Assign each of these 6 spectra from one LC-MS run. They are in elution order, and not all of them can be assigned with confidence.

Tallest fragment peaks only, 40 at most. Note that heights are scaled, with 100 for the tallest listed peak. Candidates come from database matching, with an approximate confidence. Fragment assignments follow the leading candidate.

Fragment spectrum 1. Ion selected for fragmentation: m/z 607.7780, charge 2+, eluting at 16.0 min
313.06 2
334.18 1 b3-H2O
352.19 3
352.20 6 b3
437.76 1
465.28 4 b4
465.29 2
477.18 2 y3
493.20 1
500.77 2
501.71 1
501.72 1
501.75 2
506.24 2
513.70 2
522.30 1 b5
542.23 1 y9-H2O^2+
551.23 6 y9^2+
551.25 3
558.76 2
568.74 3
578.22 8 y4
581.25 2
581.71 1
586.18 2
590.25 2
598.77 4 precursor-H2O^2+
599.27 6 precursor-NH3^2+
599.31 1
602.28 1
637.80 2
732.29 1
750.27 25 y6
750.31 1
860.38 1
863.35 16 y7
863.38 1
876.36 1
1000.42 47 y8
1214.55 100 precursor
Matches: {"ITHIGDTSY[+79.9663]K": "near certain"}
Modifications: phosphorylation on Y9 | Error: +2.8 ppm | From protein: Zinc finger protein 430 (ZNF430, Q9H8G1) | Species: Homo sapiens | Residues the ladder does not order: S8-K10

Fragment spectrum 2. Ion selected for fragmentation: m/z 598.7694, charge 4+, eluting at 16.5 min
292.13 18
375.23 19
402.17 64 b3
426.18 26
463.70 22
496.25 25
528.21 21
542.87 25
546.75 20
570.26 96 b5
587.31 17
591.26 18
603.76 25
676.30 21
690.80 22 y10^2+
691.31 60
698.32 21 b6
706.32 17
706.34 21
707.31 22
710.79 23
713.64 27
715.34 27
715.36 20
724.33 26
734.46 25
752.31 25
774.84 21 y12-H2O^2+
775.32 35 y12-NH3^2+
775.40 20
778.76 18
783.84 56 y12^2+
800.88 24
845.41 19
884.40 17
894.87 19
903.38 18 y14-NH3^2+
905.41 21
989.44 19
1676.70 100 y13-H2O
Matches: {"THYPAQQGEYQTHQPVY[+79.9663]HK": "likely", "THYPAQQGEY[+79.9663]QTHQPVYHK": "long shot"}
The site of the modification is ambiguous.
From protein: BAG family molecular chaperone regulator 3 (BAG3, O95817) | Species: Homo sapiens

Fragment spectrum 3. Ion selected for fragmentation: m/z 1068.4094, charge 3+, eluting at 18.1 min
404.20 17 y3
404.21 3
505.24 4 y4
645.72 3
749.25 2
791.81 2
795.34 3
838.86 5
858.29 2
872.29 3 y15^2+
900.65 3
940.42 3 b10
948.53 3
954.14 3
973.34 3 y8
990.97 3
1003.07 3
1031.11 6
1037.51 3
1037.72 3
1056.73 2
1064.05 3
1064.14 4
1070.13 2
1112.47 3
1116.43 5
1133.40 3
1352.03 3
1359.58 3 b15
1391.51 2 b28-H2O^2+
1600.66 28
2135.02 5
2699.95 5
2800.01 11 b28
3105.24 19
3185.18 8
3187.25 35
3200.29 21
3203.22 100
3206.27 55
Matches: {"HSSNSSSGPVSSSSATQS[+79.9663]SSSDVDS[+79.9663]DATPC[+57.0215]K": "long shot", "HSSNSSSGPVSSSSATQSS[+79.9663]SSDVDS[+79.9663]DATPC[+57.0215]K": "long shot", "HSSNSSSGPVSSSSATQSSS[+79.9663]SDVDS[+79.9663]DATPC[+57.0215]K": "long shot", "HSSNSSSGPVSSSSATQSSSS[+79.9663]DVDS[+79.9663]DATPC[+57.0215]K": "long shot"}
The site of the modification is ambiguous.

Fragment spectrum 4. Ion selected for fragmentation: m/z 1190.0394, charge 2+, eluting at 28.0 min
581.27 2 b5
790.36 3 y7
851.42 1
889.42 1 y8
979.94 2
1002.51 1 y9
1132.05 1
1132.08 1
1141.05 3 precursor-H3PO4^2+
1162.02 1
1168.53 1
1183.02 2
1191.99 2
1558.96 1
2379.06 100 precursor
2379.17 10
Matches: {"NDHLTSTTSS[+79.9663]PGVIVPESSENK": "long shot", "NDHLTSTTS[+79.9663]SPGVIVPESSENK": "long shot", "NDHLTS[+79.9663]TTSSPGVIVPESSENK": "long shot", "NDHLTST[+79.9663]TSSPGVIVPESSENK": "long shot"}
The site of the modification is ambiguous.

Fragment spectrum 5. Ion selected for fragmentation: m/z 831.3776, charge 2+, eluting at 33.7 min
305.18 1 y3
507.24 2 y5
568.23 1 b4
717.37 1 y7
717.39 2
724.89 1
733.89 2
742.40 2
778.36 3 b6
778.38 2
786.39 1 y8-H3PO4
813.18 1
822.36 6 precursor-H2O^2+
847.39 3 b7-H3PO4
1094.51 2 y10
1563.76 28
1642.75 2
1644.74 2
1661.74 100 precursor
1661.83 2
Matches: {"MLRS[+79.9663]PIS[+79.9663]PLSDASK": "very likely"}
Modifications: phosphorylation on S4 and phosphorylation on S7 | Error: +6.6 ppm | From protein: AF4/FMR2 family member 3 (AFF3, P51826) | Species: Homo sapiens | Residues the ladder does not order: M1-S4, P5-I6, P8-L9, S10-D11, A12-K14

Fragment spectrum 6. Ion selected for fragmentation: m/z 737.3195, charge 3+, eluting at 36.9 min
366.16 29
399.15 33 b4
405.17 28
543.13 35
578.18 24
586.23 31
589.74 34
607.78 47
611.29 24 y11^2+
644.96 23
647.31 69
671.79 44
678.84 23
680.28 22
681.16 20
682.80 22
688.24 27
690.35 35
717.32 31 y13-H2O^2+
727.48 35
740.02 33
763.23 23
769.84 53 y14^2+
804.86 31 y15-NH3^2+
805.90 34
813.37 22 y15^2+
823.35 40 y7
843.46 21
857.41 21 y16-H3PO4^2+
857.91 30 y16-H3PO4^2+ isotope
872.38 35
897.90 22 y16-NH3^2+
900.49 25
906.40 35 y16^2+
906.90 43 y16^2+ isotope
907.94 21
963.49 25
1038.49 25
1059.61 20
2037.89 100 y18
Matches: {"GDPEWSSETDALVGSRLS[+79.9663]HS": "toss-up", "GDPEWSSETDALVGSRLSHS[+79.9663]": "long shot", "GDPEWSSETDALVGS[+79.9663]RLSHS": "long shot"}
The site of the modification is ambiguous.
From protein: Transmembrane protein 179B (TMEM179B, Q7Z7N9) | Species: Homo sapiens

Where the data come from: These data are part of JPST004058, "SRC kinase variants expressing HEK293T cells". organism=Homo sapiens. The sample: strain: HEK293T; material: cell lysate; extract: TiO2 phosphopeptide enrichment. Digestion of the proteins employed trypsin.